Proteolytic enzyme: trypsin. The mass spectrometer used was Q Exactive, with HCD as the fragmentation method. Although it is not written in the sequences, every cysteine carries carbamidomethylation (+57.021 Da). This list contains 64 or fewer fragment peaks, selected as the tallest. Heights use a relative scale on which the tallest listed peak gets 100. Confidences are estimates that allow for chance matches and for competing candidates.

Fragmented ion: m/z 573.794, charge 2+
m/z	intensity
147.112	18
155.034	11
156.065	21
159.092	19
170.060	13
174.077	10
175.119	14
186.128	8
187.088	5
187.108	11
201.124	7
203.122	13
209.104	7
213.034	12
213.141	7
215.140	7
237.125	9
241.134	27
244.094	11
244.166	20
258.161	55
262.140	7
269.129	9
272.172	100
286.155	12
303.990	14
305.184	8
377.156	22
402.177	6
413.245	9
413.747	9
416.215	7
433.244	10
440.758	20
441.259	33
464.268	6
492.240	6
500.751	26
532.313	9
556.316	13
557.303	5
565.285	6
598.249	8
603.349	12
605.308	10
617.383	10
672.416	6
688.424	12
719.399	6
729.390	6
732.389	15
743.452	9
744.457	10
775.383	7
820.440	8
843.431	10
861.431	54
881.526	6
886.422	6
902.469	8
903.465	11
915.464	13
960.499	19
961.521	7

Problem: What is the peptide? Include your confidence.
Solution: WVEEAVQASK (confidence 99%)

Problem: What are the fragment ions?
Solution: 147.112 is y1, 305.184 is y3, 433.244 is y4, 532.313 is y5, 603.349 is y6, 732.389 is y7, 861.431 is y8, 960.499 is y9, 286.155 is b2, 416.215 is y4-NH3, 843.431 is y8-H2O, 258.161 is a2, 565.285 is precursor-NH3++, 159.092 is immonium W

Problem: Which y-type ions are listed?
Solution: y1, y3, y4, y5, y6, y7, y8 and y9.

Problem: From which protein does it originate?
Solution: Hemicentin-1 (HMCN1, E1BE11), residues 211 to 220.

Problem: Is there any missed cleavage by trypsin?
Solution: Missed sites: 0.